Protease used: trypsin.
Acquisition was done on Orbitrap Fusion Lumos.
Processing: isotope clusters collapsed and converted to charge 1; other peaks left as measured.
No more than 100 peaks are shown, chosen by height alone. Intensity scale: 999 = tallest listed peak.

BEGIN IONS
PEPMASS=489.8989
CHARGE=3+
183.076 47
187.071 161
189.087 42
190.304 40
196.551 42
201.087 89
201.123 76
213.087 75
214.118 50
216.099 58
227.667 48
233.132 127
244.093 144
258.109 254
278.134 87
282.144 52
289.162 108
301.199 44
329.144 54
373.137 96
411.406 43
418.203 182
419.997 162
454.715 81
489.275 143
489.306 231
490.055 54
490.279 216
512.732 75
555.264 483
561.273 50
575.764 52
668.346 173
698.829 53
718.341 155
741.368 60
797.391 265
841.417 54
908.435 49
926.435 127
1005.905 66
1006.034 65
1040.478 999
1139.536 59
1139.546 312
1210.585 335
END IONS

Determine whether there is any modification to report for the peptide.
No, there is none to report.

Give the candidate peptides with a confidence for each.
{"AGEAVNEELHENR": "secure, 99%"}

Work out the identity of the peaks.
289.16 y2, 418.20 y3, 555.26 y4, 278.13 y4^2+, 668.35 y5, 797.39 y6, 926.44 y7, 1040.48 y8, 1139.55 y9, 1210.59 y10, 698.83 y12^2+, 258.11 b3, 329.14 b4, 908.44 y7-H2O, 454.72 y7-H2O^2+, 561.27 y9-H2O^2+, 183.08 int EA-H2O, 187.07 int GE, 201.09 int EA, 214.12 int VN, 216.10 int NE-CO, 244.09 int NE, 373.14 int NEE

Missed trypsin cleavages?
The peptide contains none.

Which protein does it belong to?
SAGA complex subunit HFI1 (HFI1, Q12060), residues 391 to 403.